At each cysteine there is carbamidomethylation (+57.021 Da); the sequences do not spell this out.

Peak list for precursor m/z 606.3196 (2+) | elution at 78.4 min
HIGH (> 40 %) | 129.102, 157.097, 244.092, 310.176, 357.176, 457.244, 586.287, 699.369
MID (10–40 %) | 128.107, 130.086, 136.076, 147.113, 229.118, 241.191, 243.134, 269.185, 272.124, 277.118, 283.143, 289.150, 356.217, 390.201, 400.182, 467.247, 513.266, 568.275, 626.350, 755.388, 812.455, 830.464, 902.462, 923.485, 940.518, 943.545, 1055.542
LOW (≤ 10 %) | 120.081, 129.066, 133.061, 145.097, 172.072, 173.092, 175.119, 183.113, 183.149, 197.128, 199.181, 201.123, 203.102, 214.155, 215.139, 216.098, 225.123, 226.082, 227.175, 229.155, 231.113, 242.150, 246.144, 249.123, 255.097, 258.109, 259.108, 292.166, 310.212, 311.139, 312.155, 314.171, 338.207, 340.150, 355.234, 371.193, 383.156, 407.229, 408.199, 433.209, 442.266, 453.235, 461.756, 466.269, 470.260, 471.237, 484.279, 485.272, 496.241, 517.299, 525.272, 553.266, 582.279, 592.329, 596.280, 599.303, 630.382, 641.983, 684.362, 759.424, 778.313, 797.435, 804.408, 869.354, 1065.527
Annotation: y1 at 147.113; y2 at 310.176; y3 at 457.244; y4 at 586.287; y5 at 699.369; y6 at 812.455; y7 at 940.518; y8 at 1055.542; b1 at 157.097; b2 at 272.124; b3 at 400.182; b4 at 513.266; b5 at 626.350; b6 at 755.388; b7 at 902.462; b8 at 1065.527; y1-NH3 at 130.086; y2-H2O at 292.166; y4-H2O at 568.275; y7-NH3 at 923.485; y7-H2O++ at 461.756; b3-NH3 at 383.156; b4-NH3 at 496.241; a1 at 129.102; a4 at 485.272; internal LI-CO at 199.181; internal QL-CO at 214.155; internal IE-CO at 215.139; internal DQ-CO at 216.098; internal IE-H2O at 225.123; internal LI at 227.175; internal QL at 242.150; internal IE at 243.134; internal DQ at 244.092; internal EF-CO at 249.123; internal EF-H2O at 259.108; internal EF at 277.118; internal FY-CO at 283.143; internal FY at 311.139; internal LIE-H2O at 338.207; internal QLI at 355.234; internal LIE at 356.217; internal DQL at 357.176; internal IEF at 390.201; internal DQLI at 470.260; internal QLIE at 484.279; internal IEFY at 553.266; imm. F at 120.081; imm. Y at 136.076
Likeliest peptide: [+43.0058]-LDQLIEFYK (confidence 99%)
Calculated mass: 1210.6234 Da | Precursor mass error: +1.0 ppm | Intensity explained: 73% | Species: Homo sapiens

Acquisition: The sample was obtained from Homo sapiens. Sample details: clinical group: histologically normal; time: adult; material: CD4+ T cells; extract: basic reversed-phase peptide fractionation; method: basic reversed-phase fractionation, LTQ Orbitrap Elite; fraction: 13. Proteins were cut into peptides with trypsin. Fragmentation mode: HCD.